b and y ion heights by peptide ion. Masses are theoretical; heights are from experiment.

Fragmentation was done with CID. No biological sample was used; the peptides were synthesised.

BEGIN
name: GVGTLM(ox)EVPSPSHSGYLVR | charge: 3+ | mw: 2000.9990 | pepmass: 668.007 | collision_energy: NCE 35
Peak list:
194.139; 0.01 (y3^2)
214.119; 0.01 (b3)
274.187; 0.01 (y2)
304.182; 0.01 (y5^2)
315.166; 0.02 (b4)
387.271; 0.01 (y3)
416.227; 0.04 (y7^2)
428.250; 0.04 (b5)
459.743; 0.02 (y8^2)
508.270; 0.15 (y9^2)
550.335; 0.02 (y4)
551.786; 0.08 (y10^2)
575.286; 0.04 (b6)
600.312; 1.00 (y11^2)
607.356; 0.08 (y5)
649.846; 0.60 (y12^2)
654.816; 0.07 (b13^2)
694.388; 0.06 (y6)
698.332; 0.03 (b14^2)
704.328; 0.03 (b7)
714.367; 0.21 (y13^2)
787.885; 0.60 (y14^2)
803.397; 0.14 (b8)
808.375; 0.04 (b16^2)
831.447; 0.03 (y7)
844.427; 0.37 (y15^2)
864.917; 0.03 (b17^2)
894.951; 0.04 (y16^2)
900.450; 0.04 (b9)
914.451; 0.12 (b18^2)
918.479; 0.01 (y8)
923.462; 0.38 (y17^2)
972.996; 0.01 (y18^2)
987.482; 0.02 (b10)
1015.532; 0.02 (y9)
1084.534; 0.01 (b11)
1102.564; 0.01 (y10)
1171.566; 0.01 (b12)
1199.617; 0.04 (y11)
1298.685; 0.01 (y12)
1427.728; 0.01 (y13)
END

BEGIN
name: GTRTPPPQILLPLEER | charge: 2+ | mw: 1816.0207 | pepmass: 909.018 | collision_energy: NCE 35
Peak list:
304.162; 0.21 (y2)
315.178; 0.12 (b3)
416.225; 0.18 (b4)
433.204; 0.02 (y3)
474.767; 0.03 (b9^2)
513.278; 0.02 (b5)
531.309; 0.03 (b10^2)
546.288; 0.02 (y4)
587.851; 0.02 (b11^2)
604.356; 0.05 (y10^2)
610.331; 0.01 (b6)
636.377; 0.02 (b12^2)
643.341; 0.31 (y5)
652.882; 0.20 (y11^2)
692.919; 0.03 (b13^2)
701.409; 0.42 (y12^2)
707.383; 0.03 (b7)
751.932; 0.04 (y13^2)
756.425; 0.16 (y6)
757.440; 0.06 (b14^2)
829.983; 0.09 (y14^2)
835.442; 0.09 (b8)
869.509; 0.67 (y7)
880.507; 0.10 (y15^2)
948.526; 0.06 (b9)
982.593; 0.10 (y8)
1061.610; 0.14 (b10)
1110.652; 0.02 (y9)
1174.694; 0.52 (b11)
1207.704; 0.14 (y10)
1271.747; 0.02 (b12)
1304.757; 0.18 (y11)
1384.831; 0.08 (b13)
1401.810; 1.00 (y12)
1502.858; 0.24 (y13)
1513.874; 0.50 (b14)
1642.916; 0.24 (b15)
END

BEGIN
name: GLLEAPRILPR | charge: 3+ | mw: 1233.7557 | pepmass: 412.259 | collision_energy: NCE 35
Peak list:
136.589; 0.01 (y2^2)
171.113; 1.00 (b2)
175.119; 0.14 (y1)
193.132; 0.01 (y3^2)
249.674; 0.04 (y4^2)
272.172; 0.05 (y2)
284.197; 0.52 (b3)
327.724; 0.05 (y5^2)
369.219; 0.03 (b7^2)
385.256; 0.10 (y3)
411.769; 0.01 (y7^2)
413.239; 0.01 (b4)
425.761; 0.33 (b8^2)
484.277; 0.07 (b5)
498.340; 0.09 (y4)
581.329; 0.02 (b6)
589.374; 0.04 (y10^2)
654.441; 0.01 (y5)
737.430; 0.01 (b7)
751.494; 0.01 (y6)
850.515; 0.01 (b8)
END

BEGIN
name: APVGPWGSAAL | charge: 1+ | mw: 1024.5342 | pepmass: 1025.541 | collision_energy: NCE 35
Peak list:
325.187; 0.01 (b4)
361.208; 0.01 (y4)
418.230; 0.01 (y5)
422.240; 0.01 (b5)
604.309; 0.01 (y6)
608.319; 0.34 (b6)
665.341; 0.22 (b7)
701.362; 0.41 (y7)
752.373; 0.28 (b8)
758.383; 0.71 (y8)
823.410; 0.62 (b9)
857.452; 0.09 (y9)
894.447; 1.00 (b10)
954.504; 0.15 (y10)
END

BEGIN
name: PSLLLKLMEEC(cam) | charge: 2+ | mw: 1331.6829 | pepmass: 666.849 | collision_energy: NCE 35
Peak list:
185.092; 0.01 (b2)
298.176; 0.34 (b3)
308.091; 0.21 (y2)
383.265; 0.29 (b7^2)
405.180; 0.03 (y6^2)
411.260; 0.46 (b4)
437.134; 0.29 (y3)
513.307; 0.06 (b9^2)
518.264; 0.05 (y8^2)
524.344; 0.56 (b5)
568.174; 0.54 (y4)
577.828; 0.24 (b10^2)
618.322; 0.10 (y10^2)
652.439; 0.76 (b6)
681.258; 0.35 (y5)
765.523; 0.48 (b7)
809.353; 0.86 (y6)
896.564; 0.96 (b8)
922.437; 1.00 (y7)
1025.606; 0.68 (b9)
1035.521; 0.45 (y8)
1148.605; 0.23 (y9)
1154.649; 0.88 (b10)
1235.637; 0.08 (y10)
END

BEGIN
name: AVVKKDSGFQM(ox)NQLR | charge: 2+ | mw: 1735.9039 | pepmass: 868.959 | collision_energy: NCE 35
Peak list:
270.181; 0.03 (b3)
288.203; 0.03 (y2)
393.229; 0.01 (b8^2)
398.276; 0.05 (b4)
416.262; 0.03 (y3)
476.737; 0.01 (y7^2)
505.248; 0.01 (y8^2)
526.371; 0.16 (b5)
530.305; 0.09 (y4)
604.311; 0.01 (b11^2)
606.277; 0.01 (y10^2)
641.398; 0.31 (b6)
661.332; 0.01 (b12^2)
670.325; 0.21 (y11^2)
677.340; 0.12 (y5)
728.430; 0.12 (b7)
734.372; 0.67 (y12^2)
781.903; 0.01 (b14^2)
783.906; 0.59 (y13^2)
785.452; 0.07 (b8)
805.398; 0.25 (y6)
833.441; 0.07 (y14^2)
932.520; 0.14 (b9)
952.467; 0.13 (y7)
1009.488; 0.30 (y8)
1060.579; 0.16 (b10)
1096.520; 0.77 (y9)
1207.614; 0.07 (b11)
1211.547; 1.00 (y10)
1321.657; 0.08 (b12)
1339.642; 0.64 (y11)
1449.715; 0.04 (b13)
1467.737; 0.06 (y12)
1562.800; 0.11 (b14)
1566.806; 0.01 (y13)
END

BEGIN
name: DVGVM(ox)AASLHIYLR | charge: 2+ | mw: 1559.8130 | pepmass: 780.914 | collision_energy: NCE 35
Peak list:
272.124; 0.10 (b3)
288.203; 0.06 (y2)
371.193; 0.07 (b4)
451.266; 0.40 (y3)
486.785; 0.02 (y8^2)
499.242; 0.01 (b10^2)
518.228; 0.05 (b5)
522.303; 0.03 (y9^2)
564.350; 0.47 (y4)
589.265; 0.09 (b6)
595.821; 0.53 (y10^2)
637.316; 0.01 (b12^2)
645.355; 0.16 (y11^2)
660.302; 0.11 (b7)
673.866; 1.00 (y12^2)
693.858; 0.02 (b13^2)
701.409; 0.61 (y5)
723.400; 0.55 (y13^2)
747.334; 0.07 (b8)
814.493; 0.28 (y6)
860.418; 0.07 (b9)
901.525; 0.67 (y7)
972.562; 0.53 (y8)
997.477; 0.19 (b10)
1043.600; 0.54 (y9)
1110.561; 0.25 (b11)
1190.635; 0.49 (y10)
1273.625; 0.06 (b12)
1289.703; 0.01 (y11)
1346.725; 0.03 (y12)
1386.709; 0.08 (b13)
END

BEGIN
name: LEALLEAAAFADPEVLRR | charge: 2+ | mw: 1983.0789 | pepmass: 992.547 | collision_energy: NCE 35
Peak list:
314.171; 0.01 (b3)
331.220; 0.01 (y2)
427.255; 0.01 (b4)
444.304; 0.01 (y3)
540.339; 0.01 (b5)
543.373; 0.03 (y4)
551.804; 0.01 (y9^2)
587.322; 0.01 (y10^2)
622.841; 0.01 (y11^2)
658.359; 0.03 (y12^2)
669.382; 0.02 (b6)
672.415; 0.01 (y5)
722.881; 0.01 (y13^2)
740.419; 0.03 (b7)
769.468; 1.00 (y6)
811.456; 0.06 (b8)
871.483; 0.07 (y16^2)
882.493; 0.09 (b9)
884.495; 0.01 (y7)
905.491; 0.01 (b17^2)
936.005; 0.01 (y17^2)
955.532; 0.01 (y8)
1029.562; 0.09 (b10)
1100.599; 0.05 (b11)
1102.600; 0.01 (y9)
1173.637; 0.01 (y10)
1215.626; 0.09 (b12)
1244.675; 0.01 (y11)
1312.678; 0.01 (b13)
1315.712; 0.01 (y12)
1441.721; 0.01 (b14)
1444.754; 0.02 (y13)
1540.789; 0.01 (b15)
1557.838; 0.01 (y14)
1653.873; 0.01 (b16)
1670.922; 0.01 (y15)
1741.960; 0.01 (y16)
1809.974; 0.02 (b17)
END

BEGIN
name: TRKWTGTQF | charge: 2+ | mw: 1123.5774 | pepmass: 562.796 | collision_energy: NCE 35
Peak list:
166.086; 0.04 (y1)
258.156; 0.18 (b2)
294.145; 0.17 (y2)
337.193; 0.01 (b5^2)
365.703; 0.03 (b6^2)
386.251; 0.19 (b3)
395.193; 0.08 (y3)
416.227; 0.25 (b7^2)
434.222; 0.07 (y7^2)
452.214; 0.04 (y4)
480.257; 1.00 (b8^2)
512.272; 0.02 (y8^2)
553.262; 0.12 (y5)
572.330; 0.18 (b4)
673.378; 0.26 (b5)
730.399; 0.21 (b6)
739.341; 0.09 (y6)
831.447; 0.25 (b7)
867.436; 0.13 (y7)
959.506; 0.07 (b8)
1023.537; 0.01 (y8)
END

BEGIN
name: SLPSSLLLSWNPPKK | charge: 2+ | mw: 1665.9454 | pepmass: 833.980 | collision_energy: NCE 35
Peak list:
275.208; 0.01 (y2)
298.176; 0.01 (b3)
372.261; 0.02 (y3)
385.208; 0.02 (b4)
469.313; 0.23 (y4)
472.240; 0.01 (b5)
485.279; 0.01 (y8^2)
583.356; 0.08 (y5)
585.324; 0.03 (b6)
598.364; 0.01 (y10^2)
641.880; 0.02 (y11^2)
685.396; 0.03 (y12^2)
698.408; 0.08 (b7)
733.922; 1.00 (y13^2)
769.436; 0.14 (y6)
790.464; 0.08 (y14^2)
811.492; 0.17 (b8)
856.468; 0.24 (y7)
898.524; 0.02 (b9)
969.552; 0.18 (y8)
1082.636; 0.12 (y9)
1084.604; 0.04 (b10)
1195.720; 0.04 (y10)
1198.647; 0.07 (b11)
1282.752; 0.02 (y11)
1295.699; 0.01 (b12)
1369.784; 0.01 (y12)
1392.752; 0.01 (b13)
1466.837; 0.03 (y13)
1520.847; 0.03 (b14)
1579.921; 0.01 (y14)
END

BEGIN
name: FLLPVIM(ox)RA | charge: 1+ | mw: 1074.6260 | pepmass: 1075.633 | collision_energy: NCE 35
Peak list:
374.244; 0.05 (b3)
393.191; 0.09 (y3)
471.297; 0.01 (b4)
506.276; 0.02 (y4)
570.365; 0.48 (b5)
605.344; 0.01 (y5)
683.449; 0.57 (b6)
702.397; 0.19 (y6)
815.481; 0.09 (y7)
830.484; 0.12 (b7)
928.565; 0.58 (y8)
986.586; 1.00 (b8)
END

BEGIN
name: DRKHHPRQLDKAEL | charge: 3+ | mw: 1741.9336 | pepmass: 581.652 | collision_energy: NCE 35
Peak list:
261.145; 0.02 (y2)
269.148; 0.01 (b4^2)
272.135; 0.01 (b2)
288.155; 0.01 (y5^2)
332.182; 0.01 (y3)
337.678; 0.15 (b5^2)
386.204; 0.01 (b6^2)
400.230; 0.04 (b3)
460.277; 0.20 (y4)
464.255; 0.07 (b7^2)
486.777; 0.01 (y8^2)
528.284; 0.33 (b8^2)
535.304; 0.16 (y9^2)
584.826; 0.01 (b9^2)
642.339; 1.00 (b10^2)
672.363; 0.09 (y11^2)
674.348; 0.11 (b5)
688.388; 0.01 (y6)
706.387; 0.55 (b11^2)
736.410; 0.13 (y12^2)
741.905; 0.44 (b12^2)
771.401; 0.06 (b6)
806.427; 0.25 (b13^2)
816.446; 0.06 (y7)
927.502; 0.01 (b7)
972.547; 0.02 (y8)
1069.600; 0.02 (y9)
1168.645; 0.01 (b9)
END